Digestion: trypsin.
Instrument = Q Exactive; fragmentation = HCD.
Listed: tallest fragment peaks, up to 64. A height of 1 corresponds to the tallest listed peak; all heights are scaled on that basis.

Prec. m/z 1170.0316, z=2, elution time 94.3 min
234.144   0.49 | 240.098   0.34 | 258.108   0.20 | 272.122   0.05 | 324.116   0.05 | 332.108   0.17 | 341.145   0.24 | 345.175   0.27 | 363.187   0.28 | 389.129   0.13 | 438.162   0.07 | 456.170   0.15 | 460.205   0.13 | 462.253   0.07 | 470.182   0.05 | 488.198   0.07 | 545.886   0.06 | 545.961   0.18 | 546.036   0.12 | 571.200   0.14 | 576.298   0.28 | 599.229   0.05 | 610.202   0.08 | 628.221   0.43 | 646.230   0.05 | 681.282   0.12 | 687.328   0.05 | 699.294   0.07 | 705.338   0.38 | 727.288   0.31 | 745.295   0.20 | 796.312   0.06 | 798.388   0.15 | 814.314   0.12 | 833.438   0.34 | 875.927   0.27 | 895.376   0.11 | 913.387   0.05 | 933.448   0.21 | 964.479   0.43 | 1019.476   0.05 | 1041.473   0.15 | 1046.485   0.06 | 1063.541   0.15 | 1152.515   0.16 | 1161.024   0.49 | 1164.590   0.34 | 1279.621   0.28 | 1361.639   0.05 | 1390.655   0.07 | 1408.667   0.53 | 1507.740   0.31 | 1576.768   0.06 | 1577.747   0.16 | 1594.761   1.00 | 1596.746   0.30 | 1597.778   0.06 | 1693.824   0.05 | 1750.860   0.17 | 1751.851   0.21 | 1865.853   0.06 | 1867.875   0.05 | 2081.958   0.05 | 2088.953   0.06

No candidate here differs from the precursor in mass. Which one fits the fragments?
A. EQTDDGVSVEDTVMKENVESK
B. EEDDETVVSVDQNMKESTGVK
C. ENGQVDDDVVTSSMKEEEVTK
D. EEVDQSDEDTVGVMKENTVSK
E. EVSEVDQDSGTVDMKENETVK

A = EQTDDGVSVEDTVMKENVESK. Looking at matched b and y ions, we get 23 for A, 0 for B, 0 for C, 1 for D and 0 for E.

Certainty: very strong, 99%
Marked peaks:
234.144 y2
240.098 b2-H2O
258.108 b2
272.122 int DGV
332.108 int TDD
341.145 b3-H2O
345.175 y3-H2O
363.187 y3
389.129 int TDDG
456.170 b4-H2O
462.253 y4
571.200 b5-H2O
576.298 y5
628.221 b6-H2O
646.230 b6
687.328 y6-H2O
705.338 y6
727.288 b7-H2O
745.295 b7
814.314 b8-H2O
833.438 y7
875.927 y16++
913.387 b9-H2O
933.448 y17++
964.479 y8
1041.473 y19++
1063.541 y9
1161.024 precursor-H2O++
1164.590 y10
1279.621 y11
1390.655 y12-H2O
1408.667 y12
1507.740 y13
1576.768 y14-H2O
1577.747 y14-NH3
1594.761 y14
1693.824 y15
1750.860 y16
1751.851 y16 isotope
1865.853 y17
2081.958 y19